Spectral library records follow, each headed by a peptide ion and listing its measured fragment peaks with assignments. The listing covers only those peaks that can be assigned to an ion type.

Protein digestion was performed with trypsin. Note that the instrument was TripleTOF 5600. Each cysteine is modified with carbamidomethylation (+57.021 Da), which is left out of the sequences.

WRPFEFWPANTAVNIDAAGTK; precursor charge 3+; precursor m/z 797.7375
789.409 , 100 <y8>
863.421 , 85 <b6>
1021.503 , 81 <a7>
1342.695 , 81 <y14>
1049.498 , 67 <b7>
1174.614 , 65 <y12>
1060.564 , 48 <y11>
562.283 , 43 <y6>
1245.649 , 43 <y13>
716.845 , 40 <b11^2+>
1217.602 , 33 <b9>
959.514 , 28 <y10>
752.363 , 24 <b12^2+>
447.250 , 20 <y5>
159.092 , 19 <imm(W)>
1157.595 , 17 <y12-NH3>
326.164 , 14 <b2-NH3>
How sure: firm